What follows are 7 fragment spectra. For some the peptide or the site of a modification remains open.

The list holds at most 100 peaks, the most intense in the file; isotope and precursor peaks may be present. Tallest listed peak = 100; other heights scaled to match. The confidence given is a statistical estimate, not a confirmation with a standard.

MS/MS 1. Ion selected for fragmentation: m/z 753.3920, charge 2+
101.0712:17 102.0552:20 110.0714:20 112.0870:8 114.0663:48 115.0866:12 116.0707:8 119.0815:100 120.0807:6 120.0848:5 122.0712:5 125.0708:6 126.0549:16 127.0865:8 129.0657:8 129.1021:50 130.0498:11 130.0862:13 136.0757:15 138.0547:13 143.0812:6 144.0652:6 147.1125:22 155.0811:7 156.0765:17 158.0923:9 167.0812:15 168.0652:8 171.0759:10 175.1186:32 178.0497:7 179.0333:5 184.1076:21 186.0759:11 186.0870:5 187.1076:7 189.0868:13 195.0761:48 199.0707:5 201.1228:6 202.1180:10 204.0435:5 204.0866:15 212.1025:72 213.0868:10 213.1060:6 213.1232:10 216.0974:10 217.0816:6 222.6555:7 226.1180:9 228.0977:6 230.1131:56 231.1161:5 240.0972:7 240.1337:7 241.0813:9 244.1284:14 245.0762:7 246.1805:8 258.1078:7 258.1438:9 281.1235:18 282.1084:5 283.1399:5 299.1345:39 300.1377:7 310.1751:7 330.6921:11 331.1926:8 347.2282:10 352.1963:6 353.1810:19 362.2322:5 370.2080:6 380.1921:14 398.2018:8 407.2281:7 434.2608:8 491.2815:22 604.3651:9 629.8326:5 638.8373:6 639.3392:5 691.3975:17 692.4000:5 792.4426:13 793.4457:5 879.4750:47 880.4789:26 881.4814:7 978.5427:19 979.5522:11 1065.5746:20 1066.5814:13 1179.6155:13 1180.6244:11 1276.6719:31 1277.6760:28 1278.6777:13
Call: TQPNSVSTSLGSTVK [near certain]
Mods: none; Calculated mass: 1504.7733 Da; Stretches of unproven order: T1-Q2
Marked peaks: 101.0712 -> imm Q, 129.1021 -> y1-H2O, 130.0862 -> y1-NH3, 147.1125 -> y1, 202.1180 -> a2, 212.1025 -> b2-H2O, 213.0868 -> b2-NH3, 213.1060 -> b2-H2O iso1, 230.1131 -> b2, 231.1161 -> b2 iso1, 240.1337 -> int. SLG-H2O, 246.1805 -> y2, 258.1438 -> int. SLG, 281.1235 -> int. PNS-H2O, 299.1345 -> int. PNS, 300.1377 -> int. PNS iso1, 347.2282 -> y3, 398.2018 -> int. PNSV, 434.2608 -> y4, 491.2815 -> y5, 604.3651 -> y6, 629.8326 -> y13-H2O²⁺, 638.8373 -> y13²⁺, 639.3392 -> y13²⁺ iso1, 691.3975 -> y7, 692.4000 -> y7 iso1, 792.4426 -> y8, 793.4457 -> y8 iso1, 879.4750 -> y9, 880.4789 -> y9 iso1, 881.4814 -> y9 iso2, 978.5427 -> y10, 979.5522 -> y10 iso1, 1065.5746 -> y11, 1066.5814 -> y11 iso1, 1179.6155 -> y12, 1180.6244 -> y12 iso1, 1276.6719 -> y13, 1277.6760 -> y13 iso1, 1278.6777 -> y13 iso2

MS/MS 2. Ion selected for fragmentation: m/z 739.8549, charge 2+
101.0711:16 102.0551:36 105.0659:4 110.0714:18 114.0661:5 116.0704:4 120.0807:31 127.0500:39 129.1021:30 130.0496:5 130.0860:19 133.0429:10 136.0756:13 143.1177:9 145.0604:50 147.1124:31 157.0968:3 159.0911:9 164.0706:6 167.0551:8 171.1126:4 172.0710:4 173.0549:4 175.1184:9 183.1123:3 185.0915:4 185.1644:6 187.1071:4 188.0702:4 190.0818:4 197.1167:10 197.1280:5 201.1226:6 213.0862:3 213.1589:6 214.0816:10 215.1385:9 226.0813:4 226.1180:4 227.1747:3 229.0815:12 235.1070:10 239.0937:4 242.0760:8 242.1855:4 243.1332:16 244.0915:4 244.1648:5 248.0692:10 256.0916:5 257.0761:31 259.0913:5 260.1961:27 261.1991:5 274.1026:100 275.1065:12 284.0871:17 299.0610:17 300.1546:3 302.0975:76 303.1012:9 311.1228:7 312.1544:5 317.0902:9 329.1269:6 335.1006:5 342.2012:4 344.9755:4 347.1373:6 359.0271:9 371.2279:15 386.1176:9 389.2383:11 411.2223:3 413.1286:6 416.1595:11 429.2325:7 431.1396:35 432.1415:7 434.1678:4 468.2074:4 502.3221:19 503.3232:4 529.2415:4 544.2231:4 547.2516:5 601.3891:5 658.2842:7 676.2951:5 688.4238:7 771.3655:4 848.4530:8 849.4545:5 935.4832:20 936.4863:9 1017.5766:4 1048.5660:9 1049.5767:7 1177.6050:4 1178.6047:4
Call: [Carbamidomethyl]-DEELSC[Carbamidomethyl]SVLELK [likely]; D[Carbamidomethyl]EELSC[Carbamidomethyl]SVLELK [long shot]; DE[Carbamidomethyl]ELSC[Carbamidomethyl]SVLELK [long shot]
Marked peaks for the first candidate: 102.0551 -> imm E, 129.1021 -> y1-H2O, 130.0860 -> y1-NH3, 133.0429 -> imm C(cam), 145.0604 -> a1, 147.1124 -> y1, 173.0549 -> b1, 183.1123 -> int. LS-H2O, 185.1644 -> int. VL-CO, 187.1071 -> int. SV, 201.1226 -> int. LS, 213.1589 -> int. VL, 215.1385 -> int. EL-CO, 242.1855 -> y2-H2O, 243.1332 -> int. EL, 248.0692 -> int. SC[Carbamidomethyl], 259.0913 -> int. EE, 260.1961 -> y2, 261.1991 -> y2 iso1, 274.1026 -> a2, 275.1065 -> a2 iso1, 284.0871 -> b2-H2O, 302.0975 -> b2, 303.1012 -> b2 iso1, 317.0902 -> int. SC[Carbamidomethyl]S-H2O, 329.1269 -> int. C[Carbamidomethyl]SV-H2O, 335.1006 -> int. SC[Carbamidomethyl]S, 342.2012 -> int. VLE, 347.1373 -> int. C[Carbamidomethyl]SV, 371.2279 -> y3-H2O, 389.2383 -> y3, 413.1286 -> b3-H2O, 429.2325 -> int. SVLE, 431.1396 -> b3, 432.1415 -> b3 iso1, 434.1678 -> int. SC[Carbamidomethyl]SV, 502.3221 -> y4, 503.3232 -> y4 iso1, 544.2231 -> b4, 601.3891 -> y5, 688.4238 -> y6, 848.4530 -> y7, 849.4545 -> y7 iso1, 935.4832 -> y8, 936.4863 -> y8 iso1, 1048.5660 -> y9, 1049.5767 -> y9 iso1, 1177.6050 -> y10, 1178.6047 -> y10 iso1

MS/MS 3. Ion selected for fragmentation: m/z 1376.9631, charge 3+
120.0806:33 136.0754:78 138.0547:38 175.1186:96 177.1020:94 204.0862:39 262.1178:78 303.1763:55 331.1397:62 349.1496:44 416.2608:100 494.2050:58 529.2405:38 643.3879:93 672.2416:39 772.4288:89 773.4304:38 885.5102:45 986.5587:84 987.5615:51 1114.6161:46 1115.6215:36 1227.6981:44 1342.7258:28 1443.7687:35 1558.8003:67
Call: [Carbamidomethyl]-FGSYC[Carbamidomethyl]PTTC[Carbamidomethyl]GISDFLNSYQTDVDTDLQTLENILQR [toss-up]
Marked peaks: 120.0806 -> imm F, 136.0754 -> imm Y, 175.1186 -> y1, 177.1020 -> a1, 262.1178 -> b2, 303.1763 -> y2, 331.1397 -> b3-H2O, 349.1496 -> b3, 416.2608 -> y3, 494.2050 -> b4-H2O, 643.3879 -> y5, 672.2416 -> b5, 772.4288 -> y6, 773.4304 -> y6 iso1, 885.5102 -> y7, 986.5587 -> y8, 987.5615 -> y8 iso1, 1114.6161 -> y9, 1115.6215 -> y9 iso1, 1227.6981 -> y10, 1342.7258 -> y11, 1443.7687 -> y12, 1558.8003 -> y13

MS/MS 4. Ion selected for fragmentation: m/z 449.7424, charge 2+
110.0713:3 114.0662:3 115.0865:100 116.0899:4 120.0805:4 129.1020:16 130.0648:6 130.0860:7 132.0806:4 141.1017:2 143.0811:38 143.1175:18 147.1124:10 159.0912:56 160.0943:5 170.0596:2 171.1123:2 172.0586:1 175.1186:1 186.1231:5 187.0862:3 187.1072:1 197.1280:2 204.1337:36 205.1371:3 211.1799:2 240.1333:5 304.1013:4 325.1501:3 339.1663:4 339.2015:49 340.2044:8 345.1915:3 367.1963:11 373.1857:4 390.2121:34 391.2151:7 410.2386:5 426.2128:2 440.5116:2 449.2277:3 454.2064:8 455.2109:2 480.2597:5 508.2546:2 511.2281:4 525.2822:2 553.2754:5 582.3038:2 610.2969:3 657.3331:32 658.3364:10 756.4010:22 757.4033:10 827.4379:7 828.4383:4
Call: AAVN[Ammonia-loss]GLWGK [likely]
Marked peaks: 115.0865 -> a2, 116.0899 -> a2 iso1, 129.1020 -> y1-H2O, 130.0860 -> y1-NH3, 143.0811 -> b2, 143.1175 -> int. AV-CO, 147.1124 -> y1, 159.0912 -> imm W, 160.0943 -> imm W iso1, 171.1123 -> int. AV, 186.1231 -> y2-H2O, 187.1072 -> y2-NH3, 204.1337 -> y2, 205.1371 -> y2 iso1, 325.1501 -> int. AVN[Ammonia-loss]G, 339.1663 -> b4, 367.1963 -> int. VN[Ammonia-loss]GL, 373.1857 -> y3-NH3, 390.2121 -> y3, 391.2151 -> y3 iso1, 454.2064 -> int. N[Ammonia-loss]GLW, 455.2109 -> int. N[Ammonia-loss]GLW iso1, 657.3331 -> y6, 658.3364 -> y6 iso1, 756.4010 -> y7, 757.4033 -> y7 iso1, 827.4379 -> y8, 828.4383 -> y8 iso1

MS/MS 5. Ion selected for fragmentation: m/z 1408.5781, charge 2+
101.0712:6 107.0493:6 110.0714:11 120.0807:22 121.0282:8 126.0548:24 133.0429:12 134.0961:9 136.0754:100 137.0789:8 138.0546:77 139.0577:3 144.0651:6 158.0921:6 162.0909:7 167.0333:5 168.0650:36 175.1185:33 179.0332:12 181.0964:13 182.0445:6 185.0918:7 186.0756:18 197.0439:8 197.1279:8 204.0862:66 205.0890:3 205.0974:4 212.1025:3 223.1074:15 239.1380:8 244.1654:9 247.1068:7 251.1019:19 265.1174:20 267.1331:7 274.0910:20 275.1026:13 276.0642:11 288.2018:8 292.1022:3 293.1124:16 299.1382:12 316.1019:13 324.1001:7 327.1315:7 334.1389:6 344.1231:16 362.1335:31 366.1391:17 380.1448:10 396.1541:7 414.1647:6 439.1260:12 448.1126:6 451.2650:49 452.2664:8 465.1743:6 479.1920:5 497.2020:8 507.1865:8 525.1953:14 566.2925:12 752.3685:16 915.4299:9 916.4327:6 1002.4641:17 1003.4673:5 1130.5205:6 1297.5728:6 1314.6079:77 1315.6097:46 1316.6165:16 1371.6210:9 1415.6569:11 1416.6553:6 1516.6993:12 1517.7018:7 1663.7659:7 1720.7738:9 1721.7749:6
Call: EYSYYC[Carbamidomethyl]DN[Deamidated]GFTTPSQSYWDYLR [likely]; EYSYYC[Carbamidomethyl]DNGFTTPSQSYWDYLR selected as M+1 [long shot]
Marked peaks for the first candidate: 101.0712 -> imm Q, 120.0807 -> imm F, 133.0429 -> imm C(cam), 136.0754 -> imm Y, 137.0789 -> imm Y iso1, 158.0921 -> y1-NH3, 175.1185 -> y1, 185.0918 -> int. PS, 205.0974 -> int. GF, 223.1074 -> int. YS-CO, 251.1019 -> int. YS, 265.1174 -> a2, 275.1026 -> b2-H2O, 276.0642 -> int. C[Carbamidomethyl]D, 288.2018 -> y2, 293.1124 -> b2, 299.1382 -> int. YY-CO, 324.1001 -> int. YC[Carbamidomethyl], 327.1315 -> int. YY, 362.1335 -> b3-H2O, 380.1448 -> b3, 396.1541 -> int. YSY-H2O, 414.1647 -> int. YSY, 439.1260 -> int. YC[Carbamidomethyl]D, 448.1126 -> int. C[Carbamidomethyl]DN[Deamidated]G, 451.2650 -> y3, 452.2664 -> y3 iso1, 465.1743 -> int. YWD, 525.1953 -> b4-H2O, 566.2925 -> y4, 752.3685 -> y5, 915.4299 -> y6, 916.4327 -> y6 iso1, 1002.4641 -> y7, 1003.4673 -> y7 iso1, 1130.5205 -> y8, 1297.5728 -> y10-NH3, 1314.6079 -> y10, 1315.6097 -> y10 iso1, 1316.6165 -> y10 iso2, 1415.6569 -> y11, 1416.6553 -> y11 iso1, 1516.6993 -> y12, 1517.7018 -> y12 iso1, 1663.7659 -> y13, 1720.7738 -> y14, 1721.7749 -> y14 iso1

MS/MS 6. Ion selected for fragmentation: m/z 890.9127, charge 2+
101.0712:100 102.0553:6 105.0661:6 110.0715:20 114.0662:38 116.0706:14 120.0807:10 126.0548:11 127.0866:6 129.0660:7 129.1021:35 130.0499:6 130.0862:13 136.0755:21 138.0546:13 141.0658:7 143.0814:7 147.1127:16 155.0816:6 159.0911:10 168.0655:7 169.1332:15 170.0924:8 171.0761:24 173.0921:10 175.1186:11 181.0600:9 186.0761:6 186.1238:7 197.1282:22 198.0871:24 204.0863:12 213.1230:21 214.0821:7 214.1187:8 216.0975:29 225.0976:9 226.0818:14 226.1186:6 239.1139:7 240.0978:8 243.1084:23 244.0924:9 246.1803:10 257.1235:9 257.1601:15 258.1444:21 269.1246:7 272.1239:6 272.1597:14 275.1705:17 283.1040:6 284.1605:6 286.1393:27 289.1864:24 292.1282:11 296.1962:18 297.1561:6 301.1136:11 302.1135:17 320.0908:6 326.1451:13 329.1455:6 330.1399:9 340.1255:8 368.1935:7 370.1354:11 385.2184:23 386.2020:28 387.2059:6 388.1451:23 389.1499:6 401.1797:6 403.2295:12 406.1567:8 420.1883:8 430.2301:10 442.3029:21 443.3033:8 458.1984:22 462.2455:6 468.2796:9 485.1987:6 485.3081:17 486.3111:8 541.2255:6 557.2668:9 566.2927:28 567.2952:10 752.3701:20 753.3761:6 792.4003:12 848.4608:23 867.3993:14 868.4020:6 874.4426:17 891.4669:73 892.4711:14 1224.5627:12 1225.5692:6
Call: [Carbamidomethyl]-ASQNVGSNVDWYQQK [very likely]
Mods: carbamidomethylation on the N-terminus; Calculated mass: 1779.8176 Da; Stretches of unproven order: Q3-N4, G6-V9
Marked peaks: 101.0712 -> a1, 129.0660 -> b1, 129.1021 -> y1-H2O, 130.0862 -> y1-NH3, 136.0755 -> imm Y, 147.1127 -> y1, 159.0911 -> imm W, 198.0871 -> b2-H2O, 216.0975 -> b2, 257.1601 -> y2-H2O, 258.1444 -> y2-NH3, 275.1705 -> y2, 326.1451 -> b3-H2O, 329.1455 -> int. NVD, 330.1399 -> int. SQN, 385.2184 -> y3-H2O, 386.2020 -> y3-NH3, 387.2059 -> y3-NH3 iso1, 401.1797 -> int. VDW, 403.2295 -> y3, 420.1883 -> int. YQQ, 458.1984 -> b4, 557.2668 -> b5, 566.2927 -> y4, 567.2952 -> y4 iso1, 752.3701 -> y5, 753.3761 -> y5 iso1, 867.3993 -> y6, 868.4020 -> y6 iso1, 1224.5627 -> y10, 1225.5692 -> y10 iso1

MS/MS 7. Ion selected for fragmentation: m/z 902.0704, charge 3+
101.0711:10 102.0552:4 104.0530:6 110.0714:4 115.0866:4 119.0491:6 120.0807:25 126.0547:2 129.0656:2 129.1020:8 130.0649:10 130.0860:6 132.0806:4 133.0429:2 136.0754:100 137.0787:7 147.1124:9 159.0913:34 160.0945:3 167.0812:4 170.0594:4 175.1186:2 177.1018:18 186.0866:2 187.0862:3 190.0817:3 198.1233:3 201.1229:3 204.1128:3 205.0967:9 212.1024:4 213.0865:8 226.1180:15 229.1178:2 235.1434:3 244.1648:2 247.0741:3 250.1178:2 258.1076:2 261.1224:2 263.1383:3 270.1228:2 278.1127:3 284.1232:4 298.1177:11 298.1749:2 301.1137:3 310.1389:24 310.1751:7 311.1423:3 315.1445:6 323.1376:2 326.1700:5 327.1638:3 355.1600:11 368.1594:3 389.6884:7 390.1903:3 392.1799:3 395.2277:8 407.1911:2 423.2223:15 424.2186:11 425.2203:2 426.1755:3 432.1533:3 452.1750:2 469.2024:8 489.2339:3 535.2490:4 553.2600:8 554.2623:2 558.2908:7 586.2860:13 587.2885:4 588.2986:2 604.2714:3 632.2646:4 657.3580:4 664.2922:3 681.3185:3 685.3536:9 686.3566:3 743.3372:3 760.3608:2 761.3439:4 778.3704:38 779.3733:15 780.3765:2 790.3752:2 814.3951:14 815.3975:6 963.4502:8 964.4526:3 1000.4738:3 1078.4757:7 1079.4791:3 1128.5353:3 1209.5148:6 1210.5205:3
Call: GFYPPDIYTEWKM[Oxidation]N[Ammonia-loss]GQPQENYK [likely]
Marked peaks: 101.0711 -> imm Q, 102.0552 -> imm E, 104.0530 -> imm M, 120.0807 -> imm F, 129.1020 -> y1-H2O, 130.0860 -> y1-NH3, 136.0754 -> imm Y, 137.0787 -> imm Y iso1, 147.1124 -> y1, 159.0913 -> imm W, 160.0945 -> imm W iso1, 177.1018 -> a2, 186.0866 -> int. GQ, 187.0862 -> b2-H2O, 198.1233 -> int. QP-CO, 201.1229 -> int. DI-CO, 205.0967 -> b2, 213.0865 -> int. PD, 226.1180 -> int. QP, 229.1178 -> int. DI, 250.1178 -> int. NY-CO, 258.1076 -> int. QE, 261.1224 -> int. YP, 278.1127 -> int. NY, 310.1389 -> int. PPD, 310.1751 -> y2, 311.1423 -> int. PPD iso1, 326.1700 -> int. PDI, 355.1600 -> int. PQE, 368.1594 -> b3, 389.6884 -> y6²⁺, 390.1903 -> y6²⁺ iso1, 392.1799 -> int. DIY, 407.1911 -> y3-NH3, 423.2223 -> int. PPDI, 424.2186 -> y3, 425.2203 -> y3 iso1, 469.2024 -> int. PQEN, 489.2339 -> int. PDIY, 535.2490 -> y4-H2O, 553.2600 -> y4, 554.2623 -> y4 iso1, 586.2860 -> int. PPDIY, 587.2885 -> int. PPDIY iso1, 632.2646 -> int. PQENY, 664.2922 -> y5-NH3, 681.3185 -> y5, 760.3608 -> y6-H2O, 761.3439 -> y12²⁺, 778.3704 -> y6, 779.3733 -> y6 iso1, 780.3765 -> y6 iso2, 790.3752 -> b7, 963.4502 -> y8, 964.4526 -> y8 iso1

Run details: Sample organism: Rattus norvegicus. Digestion: trypsin.